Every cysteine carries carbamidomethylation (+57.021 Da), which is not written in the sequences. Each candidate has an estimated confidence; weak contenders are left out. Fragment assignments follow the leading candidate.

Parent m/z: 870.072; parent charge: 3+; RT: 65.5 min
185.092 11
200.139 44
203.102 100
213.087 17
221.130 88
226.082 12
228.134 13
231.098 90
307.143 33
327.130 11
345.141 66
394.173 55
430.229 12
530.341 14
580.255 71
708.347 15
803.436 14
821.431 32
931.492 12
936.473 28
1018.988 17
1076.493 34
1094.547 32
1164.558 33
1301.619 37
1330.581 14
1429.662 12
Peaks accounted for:
307.143	y2
394.173	y3
580.255	y4
708.347	y5
821.431	y6
936.473	y7
1164.558	y9
1301.619	y10
1429.662	y11
231.098	b2
345.141	b3
803.436	y6-H2O
213.087	b2-H2O
327.130	b3-H2O
203.102	a2
200.139	internal NL-CO
228.134	internal NL
Peptide call: TENLDTNDYLQHDIDLKWSCK, confident
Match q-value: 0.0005 | Protein: Sushi domain-containing protein (DPMN_152131, A0A9D4J3L5) | Location: 193-213 | Protein's organism: Dreissena polymorpha | Residues whose order the peaks leave open: T1-E2, L4-L10, D13-I14, C20-K21

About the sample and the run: The sample analysed here came from Dreissena polymorpha. The peptides come from proteins digested with trypsin. The instrument was Q Exactive HF.